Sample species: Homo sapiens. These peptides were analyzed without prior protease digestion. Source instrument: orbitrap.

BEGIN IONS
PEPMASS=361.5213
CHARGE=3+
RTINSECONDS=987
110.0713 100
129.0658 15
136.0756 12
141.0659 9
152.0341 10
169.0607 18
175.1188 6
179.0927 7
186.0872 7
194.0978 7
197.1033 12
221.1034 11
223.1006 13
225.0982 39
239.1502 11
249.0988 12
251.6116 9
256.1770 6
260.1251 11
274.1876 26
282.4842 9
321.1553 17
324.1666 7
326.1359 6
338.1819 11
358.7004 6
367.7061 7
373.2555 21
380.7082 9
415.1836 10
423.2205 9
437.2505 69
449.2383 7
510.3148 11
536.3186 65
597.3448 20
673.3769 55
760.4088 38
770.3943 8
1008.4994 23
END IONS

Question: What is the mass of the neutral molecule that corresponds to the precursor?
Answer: In daltons, 1081.542, from (m/z − 1.00728) × 3.

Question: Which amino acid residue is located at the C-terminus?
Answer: The residue is tyrosine (Y).

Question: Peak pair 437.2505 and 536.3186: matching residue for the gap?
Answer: gap=99.0681; residue=valine (V); residue mass=99.0684

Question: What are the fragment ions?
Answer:
110.0713	H immonium
136.0756	Y immonium
169.0607	b2-NH3
186.0872	b2
197.1033	internal HS-CO
225.0982	internal HS
256.1770	internal VR
321.1553	y2-NH3
324.1666	internal SHV
338.1819	y2
380.7082	y6++
437.2505	y3
449.2383	y7++
536.3186	y4
673.3769	y5
760.4088	y6
1008.4994	y8-NH3

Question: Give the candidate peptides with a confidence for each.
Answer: GQHSHVVRY
Est. probability: 99%

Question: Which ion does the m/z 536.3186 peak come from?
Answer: At m/z 536.3186: y4, corresponding to the last 4 residues (VVRY), charge 1+.

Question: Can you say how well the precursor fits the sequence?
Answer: theoretical_mz=361.5212; error=+0.3 ppm.